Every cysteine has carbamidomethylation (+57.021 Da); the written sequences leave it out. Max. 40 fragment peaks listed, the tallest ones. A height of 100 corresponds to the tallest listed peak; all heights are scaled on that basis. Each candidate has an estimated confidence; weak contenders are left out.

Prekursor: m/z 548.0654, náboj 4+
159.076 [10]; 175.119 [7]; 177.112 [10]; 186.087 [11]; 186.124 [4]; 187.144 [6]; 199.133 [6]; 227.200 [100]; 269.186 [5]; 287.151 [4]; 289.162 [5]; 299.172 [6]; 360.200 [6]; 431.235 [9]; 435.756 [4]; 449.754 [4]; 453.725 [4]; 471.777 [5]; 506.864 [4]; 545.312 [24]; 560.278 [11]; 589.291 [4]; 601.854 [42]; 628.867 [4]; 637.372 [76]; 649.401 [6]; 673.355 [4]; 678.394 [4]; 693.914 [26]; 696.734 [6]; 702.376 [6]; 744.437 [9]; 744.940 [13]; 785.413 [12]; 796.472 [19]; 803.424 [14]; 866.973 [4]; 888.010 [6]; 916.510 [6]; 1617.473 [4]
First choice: TGAGKSSLTLALFRIIEAAGGR [secure]
Modified residues: none
Elemental formula: C96H165N29O29
Calculated mass: 2188.2328 Da
Error: -0.1 ppm
Explained intensity: 63%
Protein: ABC-type glutathione-S-conjugate transporter (MRP, Q7KTC0)
Position in protein: 1346-1367
Taxon: Drosophila melanogaster
Order not shown by the fragments: A3-K5, R14-I15
Identified fragments: y12++ at 637.372, y11++ at 601.854, y13++ at 693.914, y10++ at 545.312, b9 at 803.424, y14++ iso1 at 744.940, b9-H2O at 785.413, int(GAG) at 186.087, y6 at 560.278, b2 at 159.076, y5 at 431.235, y14++ at 744.437, y1 at 175.119, y17++ at 888.010, y21+++ at 696.734, b10 at 916.510, b8 at 702.376, y4 at 360.200, y9++ at 471.777, y3 at 289.162, int(GK) at 186.124, y7 at 673.355, b10-H2O++ at 449.754, b7 at 589.291

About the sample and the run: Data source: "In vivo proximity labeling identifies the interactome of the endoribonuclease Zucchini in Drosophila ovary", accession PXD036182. The sample derives from Drosophila melanogaster. The enzyme used for digestion was trypsin. The mass spectrometer used was Orbitrap Eclipse, with HCD as the fragmentation method.